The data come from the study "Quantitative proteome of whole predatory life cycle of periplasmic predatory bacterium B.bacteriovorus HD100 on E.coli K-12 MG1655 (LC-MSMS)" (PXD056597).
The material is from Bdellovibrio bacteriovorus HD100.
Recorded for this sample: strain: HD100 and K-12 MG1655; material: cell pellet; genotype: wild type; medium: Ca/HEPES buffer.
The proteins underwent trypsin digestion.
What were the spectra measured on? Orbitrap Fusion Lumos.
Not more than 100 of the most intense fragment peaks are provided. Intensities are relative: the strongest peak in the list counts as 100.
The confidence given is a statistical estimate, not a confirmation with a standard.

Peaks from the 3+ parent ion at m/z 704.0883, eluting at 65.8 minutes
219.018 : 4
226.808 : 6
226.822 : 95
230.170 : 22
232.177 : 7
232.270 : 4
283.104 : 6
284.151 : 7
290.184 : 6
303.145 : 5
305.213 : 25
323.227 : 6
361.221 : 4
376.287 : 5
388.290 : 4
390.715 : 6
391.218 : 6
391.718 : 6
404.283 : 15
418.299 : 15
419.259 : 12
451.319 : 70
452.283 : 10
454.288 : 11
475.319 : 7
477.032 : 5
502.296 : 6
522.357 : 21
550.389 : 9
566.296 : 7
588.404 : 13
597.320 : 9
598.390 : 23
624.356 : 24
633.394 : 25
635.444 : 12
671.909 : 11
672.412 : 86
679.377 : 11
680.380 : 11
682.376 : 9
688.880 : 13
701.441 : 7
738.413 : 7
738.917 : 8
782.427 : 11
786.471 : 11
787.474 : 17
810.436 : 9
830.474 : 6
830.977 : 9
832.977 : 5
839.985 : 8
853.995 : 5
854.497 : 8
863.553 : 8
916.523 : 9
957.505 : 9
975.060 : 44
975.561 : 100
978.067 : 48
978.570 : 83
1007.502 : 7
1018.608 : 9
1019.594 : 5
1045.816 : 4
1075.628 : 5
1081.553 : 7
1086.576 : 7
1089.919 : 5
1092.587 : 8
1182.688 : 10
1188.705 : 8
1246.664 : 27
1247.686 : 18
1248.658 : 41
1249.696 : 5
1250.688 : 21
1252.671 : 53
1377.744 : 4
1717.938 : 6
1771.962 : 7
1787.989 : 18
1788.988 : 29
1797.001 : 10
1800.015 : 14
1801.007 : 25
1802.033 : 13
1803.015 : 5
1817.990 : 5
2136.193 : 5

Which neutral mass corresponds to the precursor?
Neutral mass = 3 × (m/z − 1.00728) = 2109.243 Da.

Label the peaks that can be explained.
y(1) +K[+304.2071]	451.319
y(2) +A	522.357
y(3) +L	635.444
y(5) +EV	863.553
y(6) +D	978.570
y(7) +P	1075.628
y(12)++	853.995
b(1) +[+304.2071]-V	404.283
b(2) +A	475.319
b(3) +L	588.404
b(5)++ +YR	454.288
b(8)++ +QPD	624.356
b(9)++ +E	688.880
b(10)++ +V	738.413
b(12)++ +LA	830.474
b(6)-NH3	1018.608
a(1)	376.287
cleaved tag	305.213
b(10)++ isotope	738.917
b(12)++ isotope	830.977
y(12)++ isotope	854.497

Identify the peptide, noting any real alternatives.
[+304.2071]-VALYRQPDEVLAK[+304.2071]
Match confidence: very high, 99%
Next best: n/a

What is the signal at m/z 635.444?
m/z 635.444 is y(3): the last 3 residues (LAK), charge 1+.

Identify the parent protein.
Lipoprotein (Bd3070, Q6MIS8), residues 249 to 261.

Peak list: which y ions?
y1, y2, y3, y5, y6, y7 and y12.

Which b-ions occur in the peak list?
b1, b2, b3, b5, b8, b9, b10 and b12.